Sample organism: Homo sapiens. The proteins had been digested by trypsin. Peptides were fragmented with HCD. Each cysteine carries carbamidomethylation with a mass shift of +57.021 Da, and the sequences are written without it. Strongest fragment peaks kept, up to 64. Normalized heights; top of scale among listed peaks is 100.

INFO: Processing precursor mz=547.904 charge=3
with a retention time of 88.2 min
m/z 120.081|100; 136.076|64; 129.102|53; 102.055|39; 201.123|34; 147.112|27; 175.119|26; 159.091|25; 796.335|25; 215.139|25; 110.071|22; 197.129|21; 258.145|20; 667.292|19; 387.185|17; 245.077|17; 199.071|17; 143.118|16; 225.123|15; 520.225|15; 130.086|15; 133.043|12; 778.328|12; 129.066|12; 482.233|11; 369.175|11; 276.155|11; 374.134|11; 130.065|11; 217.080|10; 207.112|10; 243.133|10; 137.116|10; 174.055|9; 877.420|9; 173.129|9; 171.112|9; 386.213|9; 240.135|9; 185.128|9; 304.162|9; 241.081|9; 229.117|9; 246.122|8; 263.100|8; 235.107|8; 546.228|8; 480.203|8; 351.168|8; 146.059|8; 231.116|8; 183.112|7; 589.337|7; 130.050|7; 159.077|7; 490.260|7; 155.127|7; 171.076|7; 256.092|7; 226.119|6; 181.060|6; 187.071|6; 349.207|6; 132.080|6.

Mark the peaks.
y_1 147.112
y_2 276.155
y_4 520.225
y_5 667.292
y_6 796.335
b_2 243.133
b_4 387.185
y_1-H2O 129.102
y_1-NH3 130.086
y_2-H2O 258.145
y_6-H2O 778.328
b_2-H2O 225.123
b_4-H2O 369.175
a_1 102.055
a_2 215.139
immonium F 120.081
immonium C(cam) 133.043

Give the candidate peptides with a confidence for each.
ELGSECGIEFDEEK
Reliability: almost certain, 99%

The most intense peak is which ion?
m/z 120.081 is immonium F: the immonium ion of phenylalanine.